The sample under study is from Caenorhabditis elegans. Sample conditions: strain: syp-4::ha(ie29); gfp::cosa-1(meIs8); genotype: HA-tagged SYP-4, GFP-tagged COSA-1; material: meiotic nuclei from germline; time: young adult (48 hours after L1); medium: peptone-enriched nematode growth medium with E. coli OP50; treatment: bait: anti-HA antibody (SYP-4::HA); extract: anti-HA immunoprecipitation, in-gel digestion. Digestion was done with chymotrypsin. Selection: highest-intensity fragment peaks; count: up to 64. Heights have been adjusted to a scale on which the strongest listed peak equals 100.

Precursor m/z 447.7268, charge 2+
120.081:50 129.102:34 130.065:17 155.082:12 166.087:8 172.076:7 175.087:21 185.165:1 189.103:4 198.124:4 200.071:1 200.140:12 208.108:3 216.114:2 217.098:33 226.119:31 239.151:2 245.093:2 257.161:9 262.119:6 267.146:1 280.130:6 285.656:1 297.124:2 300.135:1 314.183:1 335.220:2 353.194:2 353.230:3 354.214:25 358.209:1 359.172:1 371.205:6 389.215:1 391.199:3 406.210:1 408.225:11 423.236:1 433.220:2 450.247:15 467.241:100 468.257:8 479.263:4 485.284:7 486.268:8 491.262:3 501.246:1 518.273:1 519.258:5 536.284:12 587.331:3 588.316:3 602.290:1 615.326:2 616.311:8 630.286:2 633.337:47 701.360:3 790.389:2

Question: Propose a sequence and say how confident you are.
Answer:
1. NFPGAKNF: secure

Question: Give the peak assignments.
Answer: 120.081 = imm(F), 633.337 = y6, 226.119 = int. PGA, 354.214 = int. PGAK, 536.284 = y5, 408.225 = y3, 257.161 = int. GAK, 616.311 = y6-NH3, 166.087 = y1, 468.257 = int. PGAKN, 371.205 = int. GAKN, 262.119 = b2, 280.130 = y2, 519.258 = y5-NH3, 479.263 = y4, 391.199 = y3-NH3, 587.331 = a6, 615.326 = b6, 245.093 = b2-NH3, 314.183 = int. AKN, 359.172 = b3

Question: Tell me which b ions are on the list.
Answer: b2, b3 and b6.